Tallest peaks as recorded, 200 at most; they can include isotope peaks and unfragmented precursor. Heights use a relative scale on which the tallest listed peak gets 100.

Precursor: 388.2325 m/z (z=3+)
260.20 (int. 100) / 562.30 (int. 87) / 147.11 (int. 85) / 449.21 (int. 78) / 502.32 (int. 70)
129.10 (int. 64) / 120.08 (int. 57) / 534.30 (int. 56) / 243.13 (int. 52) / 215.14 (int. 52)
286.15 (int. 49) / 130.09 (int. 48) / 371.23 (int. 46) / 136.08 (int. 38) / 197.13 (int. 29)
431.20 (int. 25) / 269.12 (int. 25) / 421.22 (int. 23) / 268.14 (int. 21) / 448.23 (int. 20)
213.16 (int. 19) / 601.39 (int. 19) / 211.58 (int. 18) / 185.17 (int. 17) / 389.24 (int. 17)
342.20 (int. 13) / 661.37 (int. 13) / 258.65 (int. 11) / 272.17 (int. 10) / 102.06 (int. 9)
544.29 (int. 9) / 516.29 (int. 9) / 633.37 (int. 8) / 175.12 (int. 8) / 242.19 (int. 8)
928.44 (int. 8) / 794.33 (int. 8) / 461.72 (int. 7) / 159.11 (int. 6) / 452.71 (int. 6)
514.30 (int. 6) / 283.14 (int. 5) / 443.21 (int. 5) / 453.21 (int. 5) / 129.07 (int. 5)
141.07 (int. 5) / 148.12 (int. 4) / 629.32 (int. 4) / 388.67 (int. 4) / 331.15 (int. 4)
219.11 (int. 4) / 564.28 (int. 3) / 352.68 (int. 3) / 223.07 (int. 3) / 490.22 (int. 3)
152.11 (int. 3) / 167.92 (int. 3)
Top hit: ERYIVLELK [0.99]
Precursor error: -0.1 ppm
Share of listed intensity explained: 79%
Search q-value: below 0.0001
Source protein: GTPase Obg (obg, P20964)
Location: 148-156
Protein's organism: Bacillus subtilis
Ions assigned:
102.06,a1
129.10,y1-H2O
130.09,y1-NH3
136.08,imm. Y
147.11,y1
148.12,y1 M+1
185.17,int. IV-CO
213.16,int. IV
215.14,int. LE-CO
242.19,y2-H2O
243.13,int. LE
260.20,y2
268.14,b2-H2O
269.12,b2-NH3
286.15,b2
342.20,int. VLE
371.23,y3-H2O
421.22,a3
431.20,b3-H2O
449.21,b3
502.32,y4
534.30,a4
544.29,b4-H2O
562.30,b4
601.39,y5
633.37,a5
661.37,b5

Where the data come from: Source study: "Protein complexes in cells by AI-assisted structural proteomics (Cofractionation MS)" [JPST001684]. Biological source: Bacillus subtilis subsp. subtilis str. 168. Sample conditions: strain: 168. Proteolysis: trypsin. The peptides were measured on Q Exactive.